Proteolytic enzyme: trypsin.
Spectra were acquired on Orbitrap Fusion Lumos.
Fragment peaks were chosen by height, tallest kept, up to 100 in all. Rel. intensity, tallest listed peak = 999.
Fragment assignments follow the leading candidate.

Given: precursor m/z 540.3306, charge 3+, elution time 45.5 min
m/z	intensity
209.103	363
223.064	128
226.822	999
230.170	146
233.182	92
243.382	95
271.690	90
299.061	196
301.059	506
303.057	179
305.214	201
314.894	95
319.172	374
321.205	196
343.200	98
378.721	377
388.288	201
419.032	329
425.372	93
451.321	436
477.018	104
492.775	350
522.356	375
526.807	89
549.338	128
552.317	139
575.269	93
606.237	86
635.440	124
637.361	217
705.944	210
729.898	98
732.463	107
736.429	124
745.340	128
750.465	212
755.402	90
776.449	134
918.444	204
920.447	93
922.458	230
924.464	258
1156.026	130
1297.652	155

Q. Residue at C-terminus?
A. Lysine, K.

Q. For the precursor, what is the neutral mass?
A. By the relation M = (m/z − 1.00728) × 3, M is 1617.970 Da.

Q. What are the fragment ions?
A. y1 +K[TMTpro] 451.321, y2 +A 522.356, y3 +L 635.440, y4 +D 750.465, y7^2 +K[TMTpro]DL 705.944, b2 +AH 209.103, b3^2 +K[TMTpro] 321.205, b4^2 +D 378.721, b6^2 +LD 492.775, y4-18 732.463, internal K[TMTpro]DLD 776.449, tag ion 305.214

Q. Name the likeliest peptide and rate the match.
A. AHK[TMTpro]DLDLAK[TMTpro]
Confidence: 99%

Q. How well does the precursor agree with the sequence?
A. Against the calculated m/z of 540.3306, the error is 0.0 ppm.

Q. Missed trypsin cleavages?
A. The sequence shows 1: after K3.

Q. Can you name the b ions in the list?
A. b2, b3, b4 and b6.

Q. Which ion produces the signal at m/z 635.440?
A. The peak at m/z 635.440 is the ion y3, which here means the last 3 residues (LAK), charge 1+.